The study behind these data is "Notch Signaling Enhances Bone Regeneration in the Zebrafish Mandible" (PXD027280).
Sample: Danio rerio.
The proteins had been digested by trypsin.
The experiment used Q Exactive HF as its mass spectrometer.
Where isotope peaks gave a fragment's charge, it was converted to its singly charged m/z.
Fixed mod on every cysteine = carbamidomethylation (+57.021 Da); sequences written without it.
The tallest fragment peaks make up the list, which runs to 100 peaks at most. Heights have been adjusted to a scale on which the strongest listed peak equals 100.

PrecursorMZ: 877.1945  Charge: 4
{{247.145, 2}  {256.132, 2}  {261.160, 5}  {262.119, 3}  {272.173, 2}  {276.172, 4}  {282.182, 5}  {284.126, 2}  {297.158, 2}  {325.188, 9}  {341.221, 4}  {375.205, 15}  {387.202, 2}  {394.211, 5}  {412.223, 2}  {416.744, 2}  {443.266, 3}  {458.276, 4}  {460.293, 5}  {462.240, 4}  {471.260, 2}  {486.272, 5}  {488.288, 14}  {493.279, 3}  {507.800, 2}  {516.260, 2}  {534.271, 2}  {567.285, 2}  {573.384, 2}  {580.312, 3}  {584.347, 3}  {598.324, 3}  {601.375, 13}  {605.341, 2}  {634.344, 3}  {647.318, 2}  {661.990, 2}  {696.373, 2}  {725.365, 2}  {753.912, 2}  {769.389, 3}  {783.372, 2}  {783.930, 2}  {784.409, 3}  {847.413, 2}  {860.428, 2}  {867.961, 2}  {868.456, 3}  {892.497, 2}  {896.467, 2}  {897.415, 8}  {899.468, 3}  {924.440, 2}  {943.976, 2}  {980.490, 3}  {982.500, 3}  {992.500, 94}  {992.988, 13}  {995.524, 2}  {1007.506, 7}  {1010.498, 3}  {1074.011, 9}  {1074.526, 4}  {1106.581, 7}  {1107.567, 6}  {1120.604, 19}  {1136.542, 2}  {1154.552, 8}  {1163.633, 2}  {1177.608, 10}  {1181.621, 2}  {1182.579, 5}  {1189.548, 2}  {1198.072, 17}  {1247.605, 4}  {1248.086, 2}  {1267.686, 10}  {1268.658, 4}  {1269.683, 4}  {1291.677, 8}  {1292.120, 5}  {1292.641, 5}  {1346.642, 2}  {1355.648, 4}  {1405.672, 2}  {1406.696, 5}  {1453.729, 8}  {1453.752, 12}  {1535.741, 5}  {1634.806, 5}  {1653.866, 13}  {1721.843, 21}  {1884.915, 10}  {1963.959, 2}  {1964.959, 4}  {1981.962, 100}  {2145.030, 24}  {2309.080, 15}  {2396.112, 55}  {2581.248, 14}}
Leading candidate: IFNLLPVQSVSYYPYSVEDEQPCLHVRPR (medium); IFNLLPVQSVSYYPYSVEDEQACLYVRPR (very low)
Peak assignments (top candidate): 272.173 [y2+], 1291.677 [y10+], 1406.696 [y11+], 1535.741 [y12+], 1634.806 [y13+], 1721.843 [y14+], 1884.915 [y15+], 1981.962 [y16+], 2145.030 [y17+], 1154.552 [y18++], 1198.072 [y19++], 1247.605 [y20++], 2581.248 [y21+], 261.160 [b2+], 375.205 [b3+], 488.288 [b4+], 601.375 [b5+], 1963.959 [y16-H2O+], 1964.959 [y16-NH3+], 1189.548 [y19-NH3++], 1346.642 [y22-NH3++], 471.260 [b4-NH3+], 584.347 [b5-NH3+], 460.293 [a4+], 325.188 [int PVQ], 341.221 [int NLL], 412.223 [int PVQS], 598.324 [int PVQSVS]